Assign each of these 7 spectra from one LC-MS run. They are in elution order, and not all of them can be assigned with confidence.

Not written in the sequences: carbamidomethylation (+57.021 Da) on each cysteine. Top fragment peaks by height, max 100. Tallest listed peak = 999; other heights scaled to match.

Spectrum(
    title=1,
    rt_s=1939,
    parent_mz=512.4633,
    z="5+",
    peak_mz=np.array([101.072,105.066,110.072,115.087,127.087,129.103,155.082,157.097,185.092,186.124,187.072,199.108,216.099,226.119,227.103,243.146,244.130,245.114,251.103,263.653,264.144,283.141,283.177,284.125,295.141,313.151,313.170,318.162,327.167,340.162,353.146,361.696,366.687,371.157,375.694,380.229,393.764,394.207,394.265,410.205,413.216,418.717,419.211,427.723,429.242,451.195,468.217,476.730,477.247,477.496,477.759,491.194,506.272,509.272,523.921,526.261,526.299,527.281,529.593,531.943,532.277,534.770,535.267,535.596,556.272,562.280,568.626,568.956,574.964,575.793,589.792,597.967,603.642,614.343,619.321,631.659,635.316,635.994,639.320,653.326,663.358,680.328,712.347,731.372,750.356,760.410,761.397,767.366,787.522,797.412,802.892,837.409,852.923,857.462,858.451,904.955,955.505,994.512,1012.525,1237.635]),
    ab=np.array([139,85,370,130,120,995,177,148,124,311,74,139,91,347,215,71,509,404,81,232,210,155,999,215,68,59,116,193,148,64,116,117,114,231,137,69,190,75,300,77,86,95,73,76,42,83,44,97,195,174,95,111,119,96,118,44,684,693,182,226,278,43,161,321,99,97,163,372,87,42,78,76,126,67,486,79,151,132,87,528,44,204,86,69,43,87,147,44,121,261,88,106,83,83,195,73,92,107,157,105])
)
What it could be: {"PGKPEGSPSQGGNKPQ[Deamidated]GPPPHPGKPQ": 0.98}
Mods: deamidation on Q16
Molecular formula: C111H172N34O36
Monoisotopic mass: 2557.2673 Da
Precursor mass error: +5.0 ppm
Neutral mass: 2557.280 Da
Order taken from the database: P1-G2, G6-S7, G11-K14, P15-Q16, G23-K24, P25-Q26
Ions assigned:
101.072: Imm-Q
110.072: Imm-H
127.087: a2
155.082: b2
157.097: internal-SP-CO
185.092: internal-SP
186.124: internal-GK
187.072: internal-EG
216.099: internal-SQ
226.119: y2-H2O
227.103: y2-NH3
243.146: internal-NK
244.130: y2
263.653: y5 2+
283.177: b3
284.125: internal-PEG
295.141: internal-PSQ-H2O
313.151: internal-PSQ
318.162: b7-H2O 2+
327.167: b7 2+
366.687: b8-H2O 2+
371.157: internal-PEGS
375.694: b8 2+
380.229: b4
410.205: b9-H2O 2+
413.216: y12 3+
419.211: b9 2+
429.242: y4
477.759: y9 2+
506.272: y10 2+
509.272: b5
526.299: y5
531.943: y16 3+
532.277: y16 3+ iso1
535.596: b17 3+
562.280: y11-NH3 2+
603.642: y18 3+
614.343: internal-PPHPGK
619.321: y12 2+
635.316: b7-H2O
635.994: y19 3+
653.326: b7
663.358: y6
760.410: y7
797.412: y16 2+
802.892: b17 2+
837.409: b9
852.923: y17-NH3 2+
857.462: y8
904.955: y18 2+
994.512: y10-NH3
1237.635: y12

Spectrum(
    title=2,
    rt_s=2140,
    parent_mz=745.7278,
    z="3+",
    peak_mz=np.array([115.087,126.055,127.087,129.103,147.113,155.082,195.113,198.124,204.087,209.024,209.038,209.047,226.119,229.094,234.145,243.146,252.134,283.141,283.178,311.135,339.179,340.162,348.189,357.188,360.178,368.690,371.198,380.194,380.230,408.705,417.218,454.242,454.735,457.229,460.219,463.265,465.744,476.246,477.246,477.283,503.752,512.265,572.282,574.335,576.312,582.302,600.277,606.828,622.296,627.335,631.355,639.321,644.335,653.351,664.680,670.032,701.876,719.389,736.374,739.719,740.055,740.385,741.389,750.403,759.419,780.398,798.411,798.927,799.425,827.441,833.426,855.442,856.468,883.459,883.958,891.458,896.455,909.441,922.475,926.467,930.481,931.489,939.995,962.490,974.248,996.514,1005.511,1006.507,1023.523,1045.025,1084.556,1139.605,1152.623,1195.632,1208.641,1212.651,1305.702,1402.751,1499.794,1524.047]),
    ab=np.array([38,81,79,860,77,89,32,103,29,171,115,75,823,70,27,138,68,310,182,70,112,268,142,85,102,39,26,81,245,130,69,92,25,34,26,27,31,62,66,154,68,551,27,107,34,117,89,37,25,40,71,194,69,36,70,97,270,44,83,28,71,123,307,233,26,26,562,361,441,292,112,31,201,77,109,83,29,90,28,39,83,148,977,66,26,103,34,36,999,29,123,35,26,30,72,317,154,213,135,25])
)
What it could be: {"GGNKPQGPPPPGKPQGPPAQGGSK": 0.99}
Mods: none
Molecular formula: C97H155N31O30
Monoisotopic mass: 2234.1556 Da
Precursor mass error: +2.7 ppm
Organism: Homo sapiens
Neutral mass: 2234.162 Da
Order taken from the database: G1-N3, P18-A19
Ions assigned:
127.087: internal-GP-CO
129.103: y1-H2O
147.113: y1
155.082: internal-GP
195.113: internal-PP
198.124: internal-PQ-CO
226.119: internal-PQ
229.094: b3
234.145: y2
243.146: internal-NK
252.134: internal-GPP
283.141: b6-NH3 2+
283.178: internal-PGK
339.179: b4-H2O
340.162: b4-NH3
348.189: y4
357.188: b4
360.178: b8-NH3 2+
368.690: b8 2+
371.198: y8 2+
380.194: internal-PQGP
380.230: internal-PPGK
408.705: b9-NH3 2+
417.218: b9 2+
454.242: b5
454.735: y10-H2O 2+
457.229: b10-NH3 2+
465.744: b10 2+
476.246: y5
477.246: internal-PQGPP
477.283: internal-PPPGK
503.752: y11-NH3 2+
512.265: y11 2+
574.335: internal-PPPPGK
576.312: y12 2+
582.302: b6
606.828: b13 2+
622.296: b7-NH3
639.321: b7
644.335: y7
653.351: y14 2+
701.876: y15 2+
719.389: b15 2+
736.374: b8
739.719: parent-H2O 3+
740.055: parent-NH3 3+
740.385: parent-NH3 3+ iso1
741.389: y8
750.403: y16 2+
780.398: y9-H2O
798.411: y9
798.927: y17 2+
799.425: y17 2+ iso1
827.441: y18 2+
833.426: b9
909.441: y10-NH3
926.467: y10
930.481: b10
931.489: y20-NH3 2+
939.995: y20 2+
1005.511: y11-H2O
1006.507: y11-H2O iso1
1023.523: y11
1045.025: b23 2+
1084.556: b12
1195.632: b13-NH3
1208.641: y13
1212.651: b13
1305.702: y14
1402.751: y15
1499.794: y16

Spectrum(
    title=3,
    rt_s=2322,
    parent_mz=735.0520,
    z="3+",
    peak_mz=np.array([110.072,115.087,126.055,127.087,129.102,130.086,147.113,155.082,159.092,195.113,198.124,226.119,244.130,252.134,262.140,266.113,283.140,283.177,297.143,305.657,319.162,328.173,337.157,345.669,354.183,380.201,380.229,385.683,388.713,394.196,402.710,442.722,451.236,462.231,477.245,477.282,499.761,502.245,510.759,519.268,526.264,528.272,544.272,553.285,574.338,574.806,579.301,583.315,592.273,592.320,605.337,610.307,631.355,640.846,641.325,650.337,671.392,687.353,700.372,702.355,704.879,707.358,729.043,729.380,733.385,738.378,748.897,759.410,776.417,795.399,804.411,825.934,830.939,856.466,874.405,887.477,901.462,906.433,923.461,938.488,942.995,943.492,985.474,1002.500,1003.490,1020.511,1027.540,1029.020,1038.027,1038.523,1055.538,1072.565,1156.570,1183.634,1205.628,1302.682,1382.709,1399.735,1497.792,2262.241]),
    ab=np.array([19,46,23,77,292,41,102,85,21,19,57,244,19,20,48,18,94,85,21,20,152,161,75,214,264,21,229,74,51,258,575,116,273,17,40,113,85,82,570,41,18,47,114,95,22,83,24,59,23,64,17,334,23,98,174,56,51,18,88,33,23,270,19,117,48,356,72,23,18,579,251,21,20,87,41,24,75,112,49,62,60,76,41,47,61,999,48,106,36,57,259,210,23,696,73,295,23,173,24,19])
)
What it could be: {"GNRPQGPPPPGKPQGPPPQGDK": 0.99}
Mods: none
Molecular formula: C96H151N31O29
Monoisotopic mass: 2202.1294 Da
Precursor mass error: +2.2 ppm
Organism: Homo sapiens
Neutral mass: 2202.134 Da
Order taken from the database: G1-R3, P4-Q5, P18-Q19
Ions assigned:
127.087: internal-GP-CO
129.102: y1-H2O
130.086: y1-NH3
147.113: y1
155.082: internal-GP
195.113: internal-PP
198.124: internal-PQ-CO
226.119: internal-PQ
244.130: y2-H2O
252.134: internal-GPP
262.140: y2
283.140: internal-PQG
283.177: internal-PGK
297.143: b6-NH3 2+
305.657: b6 2+
319.162: y3
328.173: b3
345.669: b7-NH3 2+
354.183: b7 2+
380.229: internal-PPGK
394.196: b8-NH3 2+
402.710: b8 2+
442.722: b9-NH3 2+
451.236: b9 2+
462.231: y9 2+
477.245: internal-PQGPP
477.282: internal-PPPGK
499.761: b10 2+
502.245: y10-NH3 2+
510.759: y10 2+
519.268: b11-H2O 2+
526.264: y5-H2O
528.272: b11 2+
544.272: y5
553.285: b5
574.338: internal-PPPPGK
574.806: y11 2+
583.315: b12-H2O 2+
592.273: internal-PPPQGD
592.320: b12 2+
605.337: internal-PPGKPQ
610.307: b6
640.846: b13 2+
641.325: y6
700.372: y14 2+
704.879: b14 2+
707.358: b7
729.043: parent-H2O 3+
729.380: parent-NH3 3+
733.385: b15 2+
738.378: y7
748.897: y15 2+
776.417: a8
795.399: y8
804.411: b8
825.934: y17 2+
901.462: b9
906.433: y9-NH3
923.461: y9
938.488: y19 2+
942.995: b19 2+
943.492: b19 2+ iso1
1002.500: y10-H2O
1003.490: y10-NH3
1020.511: y10
1027.540: a11
1029.020: b21 2+
1055.538: b11
1183.634: b12
1205.628: y12
1302.682: y13
1382.709: y14-NH3
1399.735: y14

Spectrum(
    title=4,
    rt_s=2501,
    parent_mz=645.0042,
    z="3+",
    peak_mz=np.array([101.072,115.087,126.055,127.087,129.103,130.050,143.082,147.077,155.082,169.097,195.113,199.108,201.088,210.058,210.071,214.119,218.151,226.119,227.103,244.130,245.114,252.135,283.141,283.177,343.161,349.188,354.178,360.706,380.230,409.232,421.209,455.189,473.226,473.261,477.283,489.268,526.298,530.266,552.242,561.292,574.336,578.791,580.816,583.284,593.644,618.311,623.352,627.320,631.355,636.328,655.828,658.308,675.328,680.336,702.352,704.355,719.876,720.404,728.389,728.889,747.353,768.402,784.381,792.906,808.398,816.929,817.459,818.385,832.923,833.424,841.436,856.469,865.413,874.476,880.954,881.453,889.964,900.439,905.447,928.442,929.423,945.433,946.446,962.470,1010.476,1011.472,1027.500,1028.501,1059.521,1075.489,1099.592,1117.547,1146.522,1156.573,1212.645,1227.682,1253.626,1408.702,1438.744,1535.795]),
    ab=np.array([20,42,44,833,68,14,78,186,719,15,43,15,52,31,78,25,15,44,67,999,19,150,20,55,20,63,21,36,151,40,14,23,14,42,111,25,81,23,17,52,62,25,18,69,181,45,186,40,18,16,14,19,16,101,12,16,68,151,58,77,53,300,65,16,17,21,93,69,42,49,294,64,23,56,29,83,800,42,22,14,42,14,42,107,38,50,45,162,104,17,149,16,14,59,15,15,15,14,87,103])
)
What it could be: {"GPPPPGQPKN[Deamidated]GGQPPPGQPK": 0.85, "none of these": 0.15}
Mods: deamidation on N10
Molecular formula: C86H133N25O26
Monoisotopic mass: 1931.9854 Da
Precursor mass error: +2.8 ppm
Neutral mass: 1931.991 Da
Order taken from the database: G1-P2, P5-K9, N10-Q13, P16-K20
Ions assigned:
101.072: Imm-Q
127.087: a2
129.103: y1-H2O
155.082: b2
195.113: internal-PP
226.119: internal-QP
244.130: internal-KN[Deamidated]
252.135: b3
283.141: internal-PGQ
349.188: b4
360.706: y7 2+
526.298: y5
561.292: y17 3+
583.284: internal-PKN[Deamidated]GGQ
593.644: y18 3+
623.352: y6
655.828: b14 2+
704.355: b15 2+
720.404: y7
792.906: y16 2+
832.923: y17-NH3 2+
833.424: y17-NH3 2+ iso1
841.436: y17 2+
856.469: b9
881.453: y18-NH3 2+
889.964: y18 2+

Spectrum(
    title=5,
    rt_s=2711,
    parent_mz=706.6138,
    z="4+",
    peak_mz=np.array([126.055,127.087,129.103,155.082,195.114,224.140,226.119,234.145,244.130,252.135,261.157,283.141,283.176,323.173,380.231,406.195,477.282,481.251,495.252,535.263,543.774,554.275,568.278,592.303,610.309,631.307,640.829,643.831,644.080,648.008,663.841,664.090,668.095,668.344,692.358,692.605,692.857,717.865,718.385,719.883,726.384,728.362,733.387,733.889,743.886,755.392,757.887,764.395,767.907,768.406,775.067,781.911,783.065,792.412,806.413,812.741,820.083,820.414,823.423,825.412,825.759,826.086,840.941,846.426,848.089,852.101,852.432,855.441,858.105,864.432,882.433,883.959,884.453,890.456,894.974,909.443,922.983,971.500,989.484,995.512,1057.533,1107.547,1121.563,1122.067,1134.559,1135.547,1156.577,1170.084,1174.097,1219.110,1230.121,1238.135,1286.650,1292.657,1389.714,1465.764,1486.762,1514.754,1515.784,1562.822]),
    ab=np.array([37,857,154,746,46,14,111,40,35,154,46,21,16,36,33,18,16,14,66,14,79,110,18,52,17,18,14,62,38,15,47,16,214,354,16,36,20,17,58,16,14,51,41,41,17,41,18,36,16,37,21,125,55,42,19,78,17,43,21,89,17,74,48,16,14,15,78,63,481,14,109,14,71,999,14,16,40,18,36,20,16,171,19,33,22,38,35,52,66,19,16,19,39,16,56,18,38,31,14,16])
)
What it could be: {"GPPPQGGNKPQGPPPPGKPQ[Deamidated]GPPPQGDNK": 0.90}
Mods: deamidation on Q20
Molecular formula: C124H191N37O39
Monoisotopic mass: 2822.4100 Da
Precursor mass error: +5.7 ppm
Organism: Homo sapiens
Neutral mass: 2822.426 Da
Order taken from the database: G6-P13, P15-K18, P19-Q20, P22-D27, N28-K29
Ions assigned:
127.087: a2
129.103: y1-H2O
155.082: b2
195.114: internal-PP
224.140: a3
226.119: internal-PQ
244.130: y2-NH3
252.135: b3
261.157: y2
283.141: internal-PQG
283.176: internal-PGK
323.173: internal-PPQ
380.231: internal-PPGK
477.282: internal-PPPGK
568.278: y11 2+
643.831: y26 4+
644.080: y26 4+ iso1
668.095: y27 4+
668.344: y27 4+ iso1
692.358: y28 4+
692.605: y28 4+ iso1
692.857: y28 4+ iso2
743.886: b16-NH3 2+
757.887: y15 2+
783.065: y24 3+
806.413: y16 2+
825.759: y25 3+
846.426: y17-NH3 2+
852.432: y8
858.105: y26 3+
890.456: y27 3+
909.443: y9
1135.547: y11
1174.097: y24 2+
1238.135: y25 2+
1286.650: y26 2+
1292.657: b14-NH3
1389.714: b15-NH3
1486.762: b16-NH3
1514.754: y15

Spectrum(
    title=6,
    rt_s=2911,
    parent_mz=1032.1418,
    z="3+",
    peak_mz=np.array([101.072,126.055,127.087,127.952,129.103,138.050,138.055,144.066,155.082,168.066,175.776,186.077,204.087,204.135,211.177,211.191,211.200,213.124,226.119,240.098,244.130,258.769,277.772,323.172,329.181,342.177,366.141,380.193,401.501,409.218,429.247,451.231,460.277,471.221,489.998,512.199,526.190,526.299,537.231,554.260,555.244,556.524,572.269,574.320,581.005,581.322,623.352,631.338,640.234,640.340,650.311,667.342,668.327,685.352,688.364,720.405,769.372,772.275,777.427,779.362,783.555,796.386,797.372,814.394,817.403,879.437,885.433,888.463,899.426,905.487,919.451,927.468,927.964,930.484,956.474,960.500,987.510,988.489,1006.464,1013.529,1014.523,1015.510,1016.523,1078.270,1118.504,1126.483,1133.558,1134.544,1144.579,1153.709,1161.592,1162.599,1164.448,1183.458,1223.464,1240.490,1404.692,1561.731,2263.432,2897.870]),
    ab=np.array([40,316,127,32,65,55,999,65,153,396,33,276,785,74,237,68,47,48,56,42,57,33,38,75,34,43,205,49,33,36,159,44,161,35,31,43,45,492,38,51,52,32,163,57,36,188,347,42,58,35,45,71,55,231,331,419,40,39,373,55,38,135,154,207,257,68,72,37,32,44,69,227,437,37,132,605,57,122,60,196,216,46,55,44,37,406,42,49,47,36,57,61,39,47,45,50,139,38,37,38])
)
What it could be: {"AGDGNQDDGPQQGPPQQGGQQ[Deamidated]QQGPPPPQGK": 0.40, "AGDGNQDDGPQQGPPQQGGQ[Deamidated]QQQGPPPPQGK": 0.25, "AGDGNQDDGPQQGPPQQGGQQQ[Deamidated]QGPPPPQGK": 0.25}
Too few site-determining ions to place the modification firmly.
Neutral mass: 3093.404 Da
Ions assigned for the first candidate:
101.072: a2
129.103: y1-H2O
204.135: y2
323.172: internal-PPQ
380.193: internal-QGPP
429.247: y4
451.231: internal-PPQQ
526.190: b6-NH3
526.299: y5
623.352: y6
640.234: b7-H2O
720.405: y7
777.427: y8
879.437: y17 2+
888.463: y9-NH3
905.487: y9
919.451: y18-NH3 2+
927.964: y18 2+
956.474: y19 2+
1016.523: y10-NH3
1162.599: y11
1183.458: b12
1223.464: b13-NH3
1240.490: b13
1404.692: y14

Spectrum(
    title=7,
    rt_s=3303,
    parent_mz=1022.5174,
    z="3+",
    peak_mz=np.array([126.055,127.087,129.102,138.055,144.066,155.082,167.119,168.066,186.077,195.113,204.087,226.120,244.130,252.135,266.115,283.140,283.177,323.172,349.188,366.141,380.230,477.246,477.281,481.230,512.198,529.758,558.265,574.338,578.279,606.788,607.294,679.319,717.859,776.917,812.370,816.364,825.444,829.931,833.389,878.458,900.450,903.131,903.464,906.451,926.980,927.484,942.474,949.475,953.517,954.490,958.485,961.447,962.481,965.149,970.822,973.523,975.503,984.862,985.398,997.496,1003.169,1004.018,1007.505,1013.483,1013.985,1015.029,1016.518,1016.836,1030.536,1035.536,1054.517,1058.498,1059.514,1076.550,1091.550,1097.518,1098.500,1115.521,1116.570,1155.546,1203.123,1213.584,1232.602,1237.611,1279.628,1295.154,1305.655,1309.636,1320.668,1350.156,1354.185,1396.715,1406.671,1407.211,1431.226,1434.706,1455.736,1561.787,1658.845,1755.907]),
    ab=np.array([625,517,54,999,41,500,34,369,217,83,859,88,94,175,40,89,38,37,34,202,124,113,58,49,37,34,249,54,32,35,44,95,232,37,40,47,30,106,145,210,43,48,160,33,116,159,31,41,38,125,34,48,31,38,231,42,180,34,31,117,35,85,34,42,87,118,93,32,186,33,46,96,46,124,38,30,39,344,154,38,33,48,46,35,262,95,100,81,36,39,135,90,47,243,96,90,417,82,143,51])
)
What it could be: {"GPPPQGGNKPQGPPPPGKPQGPPPQGDNKSR": 0.45, "GPPPQGGNKPQGPPPPKGPQGPPPQGDNKSR": 0.15, "none of these": 0.40}
The peaks leave doubt about the order of one residue pair.
Neutral mass: 3064.530 Da
Ions assigned for the first candidate:
127.087: a2
155.082: b2
252.135: b3
349.188: b4
477.246: b5
927.484: y18 2+
1016.518: parent-H2O 3+

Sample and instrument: The sample was prepared from Homo sapiens. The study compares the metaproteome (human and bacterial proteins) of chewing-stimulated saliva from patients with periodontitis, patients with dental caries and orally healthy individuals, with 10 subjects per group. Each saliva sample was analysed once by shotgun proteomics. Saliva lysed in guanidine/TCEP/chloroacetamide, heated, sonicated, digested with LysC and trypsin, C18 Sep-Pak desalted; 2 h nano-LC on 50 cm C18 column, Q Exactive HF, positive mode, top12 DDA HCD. Sample details: material: stimulated saliva; extract: LysC and trypsin digest; method: nano-LC C18 reversed phase, Q Exactive HF, top12 DDA HCD. Fragmentation was carried out by HCD.